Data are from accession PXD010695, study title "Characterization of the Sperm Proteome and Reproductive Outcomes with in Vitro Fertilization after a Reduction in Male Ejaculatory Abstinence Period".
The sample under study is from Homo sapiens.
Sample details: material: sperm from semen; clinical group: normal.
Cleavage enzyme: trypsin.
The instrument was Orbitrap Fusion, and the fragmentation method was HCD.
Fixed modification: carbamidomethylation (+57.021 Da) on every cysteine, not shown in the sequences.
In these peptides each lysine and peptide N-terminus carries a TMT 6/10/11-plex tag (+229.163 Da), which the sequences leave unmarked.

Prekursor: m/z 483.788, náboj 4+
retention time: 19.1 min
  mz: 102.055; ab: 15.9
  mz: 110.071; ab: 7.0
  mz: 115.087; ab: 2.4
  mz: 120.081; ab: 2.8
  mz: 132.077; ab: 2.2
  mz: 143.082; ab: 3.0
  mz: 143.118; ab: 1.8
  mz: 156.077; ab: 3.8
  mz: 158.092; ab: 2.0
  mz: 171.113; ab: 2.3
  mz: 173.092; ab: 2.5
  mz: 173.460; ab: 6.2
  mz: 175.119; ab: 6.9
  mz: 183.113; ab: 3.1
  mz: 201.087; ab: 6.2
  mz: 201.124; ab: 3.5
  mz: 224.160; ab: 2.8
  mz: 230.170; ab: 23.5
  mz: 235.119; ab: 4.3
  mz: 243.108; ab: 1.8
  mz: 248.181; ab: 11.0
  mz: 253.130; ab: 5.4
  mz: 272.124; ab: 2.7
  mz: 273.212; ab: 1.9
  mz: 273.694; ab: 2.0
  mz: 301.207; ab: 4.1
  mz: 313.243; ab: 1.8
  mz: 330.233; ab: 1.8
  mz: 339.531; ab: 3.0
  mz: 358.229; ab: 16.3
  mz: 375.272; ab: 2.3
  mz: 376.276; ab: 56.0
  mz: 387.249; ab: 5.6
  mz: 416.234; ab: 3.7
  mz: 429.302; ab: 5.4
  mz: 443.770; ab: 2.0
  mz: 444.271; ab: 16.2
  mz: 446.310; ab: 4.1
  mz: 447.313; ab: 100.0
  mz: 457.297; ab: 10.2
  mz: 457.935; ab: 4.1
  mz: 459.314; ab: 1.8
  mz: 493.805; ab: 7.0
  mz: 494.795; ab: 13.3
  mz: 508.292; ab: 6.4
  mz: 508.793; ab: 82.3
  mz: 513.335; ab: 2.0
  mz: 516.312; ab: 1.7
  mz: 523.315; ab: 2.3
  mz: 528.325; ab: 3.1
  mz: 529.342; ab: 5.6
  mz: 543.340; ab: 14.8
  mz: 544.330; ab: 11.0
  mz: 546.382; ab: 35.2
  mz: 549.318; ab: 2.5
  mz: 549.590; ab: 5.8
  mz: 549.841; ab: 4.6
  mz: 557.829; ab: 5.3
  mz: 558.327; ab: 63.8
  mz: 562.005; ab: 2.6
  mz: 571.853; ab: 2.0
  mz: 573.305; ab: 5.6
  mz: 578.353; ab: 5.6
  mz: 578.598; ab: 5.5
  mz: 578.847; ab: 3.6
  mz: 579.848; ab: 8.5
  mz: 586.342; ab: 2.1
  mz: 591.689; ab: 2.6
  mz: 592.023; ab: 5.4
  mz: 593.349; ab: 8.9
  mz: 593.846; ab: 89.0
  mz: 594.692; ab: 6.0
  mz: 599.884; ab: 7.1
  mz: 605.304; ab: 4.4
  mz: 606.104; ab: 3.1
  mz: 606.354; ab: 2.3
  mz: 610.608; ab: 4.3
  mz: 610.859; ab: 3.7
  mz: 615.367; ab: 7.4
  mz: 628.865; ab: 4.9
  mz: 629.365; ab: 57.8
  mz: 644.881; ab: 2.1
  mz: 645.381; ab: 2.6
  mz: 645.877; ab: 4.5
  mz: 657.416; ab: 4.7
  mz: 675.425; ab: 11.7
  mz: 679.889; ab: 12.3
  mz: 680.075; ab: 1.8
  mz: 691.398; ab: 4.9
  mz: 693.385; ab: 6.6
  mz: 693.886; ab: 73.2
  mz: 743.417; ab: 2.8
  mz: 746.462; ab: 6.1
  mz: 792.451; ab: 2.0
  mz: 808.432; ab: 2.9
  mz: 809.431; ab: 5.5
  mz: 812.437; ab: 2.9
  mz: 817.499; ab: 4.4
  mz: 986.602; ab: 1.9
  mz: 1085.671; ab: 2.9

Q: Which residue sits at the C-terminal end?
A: Lysine, symbol K.

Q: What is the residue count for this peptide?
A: Residue count: 12.

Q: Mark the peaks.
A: immonium E (102.055); int. AA-CO (115.087); int. AA (143.082); int. VA-CO (143.118); int. VA (171.113); int. AE-CO (173.092); int. AE (201.087); y2++ (224.160); tag ion (230.170); int. AAE (272.124); a1 (273.212); y3++ (273.694); b1 (301.207); y1 (376.276); b3++ (387.249); b2 (416.234); y2-H2O (429.302); b4++ (444.271); y2 (447.313); b5++ (508.793); y3 (546.382); b6-H2O++ (549.318); b6++ (558.327); b7++ (593.846); b8++ (629.365); y4-H2O (657.416); y4 (675.425); b9++ (693.886); b10++ (743.417); y5 (746.462); y6 (817.499)

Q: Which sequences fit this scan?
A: ADKNEVAAEVAK [0.99]